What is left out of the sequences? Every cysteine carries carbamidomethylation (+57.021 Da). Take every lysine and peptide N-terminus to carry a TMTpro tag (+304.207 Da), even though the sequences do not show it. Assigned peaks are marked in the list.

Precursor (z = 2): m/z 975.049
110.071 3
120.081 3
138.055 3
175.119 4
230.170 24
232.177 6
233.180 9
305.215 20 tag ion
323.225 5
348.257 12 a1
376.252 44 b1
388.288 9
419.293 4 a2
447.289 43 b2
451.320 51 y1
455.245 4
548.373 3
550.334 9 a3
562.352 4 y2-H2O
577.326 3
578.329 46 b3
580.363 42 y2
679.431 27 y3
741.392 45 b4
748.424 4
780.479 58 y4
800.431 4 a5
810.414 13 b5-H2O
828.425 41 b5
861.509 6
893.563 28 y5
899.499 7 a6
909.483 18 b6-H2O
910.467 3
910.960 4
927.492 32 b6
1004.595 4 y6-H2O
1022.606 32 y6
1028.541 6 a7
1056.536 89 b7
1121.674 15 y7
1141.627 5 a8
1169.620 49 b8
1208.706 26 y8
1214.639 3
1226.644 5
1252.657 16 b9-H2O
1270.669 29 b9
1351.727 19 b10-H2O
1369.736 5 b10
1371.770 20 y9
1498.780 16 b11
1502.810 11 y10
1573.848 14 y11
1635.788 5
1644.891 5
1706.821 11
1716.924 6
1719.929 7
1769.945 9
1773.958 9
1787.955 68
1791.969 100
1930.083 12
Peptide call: AAMYSVEITVEK
Conf.: very high
Formula: C75[13C]14H147N15[15N]4O26S; Monoisotopic mass: 1948.0836 Da; Share of listed intensity explained: 73%; Backbone bonds with an ion: 11 of 11; Species: Rattus norvegicus

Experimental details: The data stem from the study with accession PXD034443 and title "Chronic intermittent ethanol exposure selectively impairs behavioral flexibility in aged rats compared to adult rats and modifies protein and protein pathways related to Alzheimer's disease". Source species: Rattus norvegicus. Sample details: material: hippocampus; time: young adult (8 weeks old at start); tmt mix: ethanol gavage and water gavage rats; fraction: 4. Proteins were cut into peptides with trypsin. Data acquired on Q Exactive HF.